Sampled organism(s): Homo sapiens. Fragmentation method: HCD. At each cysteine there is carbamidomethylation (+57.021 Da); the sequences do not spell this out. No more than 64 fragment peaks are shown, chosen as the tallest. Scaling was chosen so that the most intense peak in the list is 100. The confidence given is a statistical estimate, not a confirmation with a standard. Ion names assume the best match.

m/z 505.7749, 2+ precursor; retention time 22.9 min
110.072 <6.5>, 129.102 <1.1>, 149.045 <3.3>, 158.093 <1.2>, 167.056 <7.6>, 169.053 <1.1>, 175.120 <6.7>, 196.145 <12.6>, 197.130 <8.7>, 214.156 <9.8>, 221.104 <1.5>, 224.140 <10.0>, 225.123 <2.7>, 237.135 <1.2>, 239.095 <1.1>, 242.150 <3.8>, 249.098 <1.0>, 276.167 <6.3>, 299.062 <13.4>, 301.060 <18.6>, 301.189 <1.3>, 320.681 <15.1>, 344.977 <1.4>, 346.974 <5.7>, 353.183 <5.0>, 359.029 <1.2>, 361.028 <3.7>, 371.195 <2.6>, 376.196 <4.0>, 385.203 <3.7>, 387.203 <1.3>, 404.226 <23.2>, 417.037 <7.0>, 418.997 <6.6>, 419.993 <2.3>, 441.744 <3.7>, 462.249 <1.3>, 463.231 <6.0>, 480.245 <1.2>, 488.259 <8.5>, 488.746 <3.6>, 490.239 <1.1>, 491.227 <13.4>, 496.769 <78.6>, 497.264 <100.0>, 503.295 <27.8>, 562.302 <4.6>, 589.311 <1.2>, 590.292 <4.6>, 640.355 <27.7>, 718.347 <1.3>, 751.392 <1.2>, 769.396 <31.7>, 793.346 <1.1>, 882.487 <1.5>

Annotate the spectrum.
110.072 → imm(H)
158.093 → y1-NH3
175.120 → y1
214.156 → a2
224.140 → b2-H2O
225.123 → b2-NH3
237.135 → int(HV)
242.150 → b2
276.167 → y2
320.681 → y5^2
353.183 → b3-H2O
371.195 → b3
376.196 → y6-H2O^2
385.203 → y6^2
387.203 → y3-NH3
404.226 → y3
441.744 → y7^2
490.239 → b4-H2O
491.227 → b4-NH3
496.769 → p-H2O^2
497.264 → p-NH3^2
503.295 → y4
589.311 → b5-H2O
590.292 → b5-NH3
640.355 → y5
718.347 → b6-NH3
751.392 → y6-H2O
769.396 → y6
882.487 → y7

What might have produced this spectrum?
QLEHVQTR
Match probability: 99%

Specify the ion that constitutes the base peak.
You are looking at p-NH3^2 at m/z 497.264, which corresponds to the whole peptide after loss of ammonia.

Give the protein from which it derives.
E3 ubiquitin-protein ligase BRE1B (RNF40, O75150), residues 876 to 883.

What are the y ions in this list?
y1, y2, y3, y4, y5, y6 and y7.